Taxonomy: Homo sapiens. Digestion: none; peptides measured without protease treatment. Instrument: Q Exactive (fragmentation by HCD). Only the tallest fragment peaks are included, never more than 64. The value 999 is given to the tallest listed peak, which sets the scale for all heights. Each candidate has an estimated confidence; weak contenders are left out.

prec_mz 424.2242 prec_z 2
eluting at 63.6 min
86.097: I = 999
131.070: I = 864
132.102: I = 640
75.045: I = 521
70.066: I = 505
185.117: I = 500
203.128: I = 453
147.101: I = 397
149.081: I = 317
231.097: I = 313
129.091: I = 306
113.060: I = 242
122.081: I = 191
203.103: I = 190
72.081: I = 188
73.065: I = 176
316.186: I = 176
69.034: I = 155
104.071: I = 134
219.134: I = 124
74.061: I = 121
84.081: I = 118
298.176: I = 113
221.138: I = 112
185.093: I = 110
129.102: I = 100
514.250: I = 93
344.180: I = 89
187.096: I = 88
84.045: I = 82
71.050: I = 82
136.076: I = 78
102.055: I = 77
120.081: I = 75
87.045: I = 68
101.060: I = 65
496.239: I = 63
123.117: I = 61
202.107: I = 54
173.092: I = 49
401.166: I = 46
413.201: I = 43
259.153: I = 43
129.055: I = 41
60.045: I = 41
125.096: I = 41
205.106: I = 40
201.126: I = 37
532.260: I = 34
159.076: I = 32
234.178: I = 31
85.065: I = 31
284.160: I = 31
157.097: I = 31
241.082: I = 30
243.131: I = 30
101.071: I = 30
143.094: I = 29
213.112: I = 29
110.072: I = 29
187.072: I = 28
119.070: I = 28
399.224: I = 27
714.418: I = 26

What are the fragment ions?
y1 +L (132.10); y2 +S (219.13); y3 +P (316.19); b2 +TE (231.10); b3 +I (344.18); b5 +ST (532.26); y2-H2O (201.13); y3-H2O (298.18); y4-H2O (399.22); b4-H2O (413.20); b5-H2O (514.25); a1 (74.06); a2 (203.10); imm. S (60.05); imm. P (70.07); imm. E-H2O (84.05); imm. L/I (86.10); imm. E (102.06)

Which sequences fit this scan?
TEISTPSL
Reliability: 98%
Could also be: none in contention

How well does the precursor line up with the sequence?
Using the theoretical m/z of 424.2240, one obtains an error of +0.5 ppm.

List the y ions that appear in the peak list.
y1, y2 and y3.

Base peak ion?
The m/z 86.097 peak is imm. L/I, meaning the immonium ion of leucine or isoleucine.

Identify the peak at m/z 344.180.
Assignment for m/z 344.180: b3, i.e. the first 3 residues (TEI), charge 1+.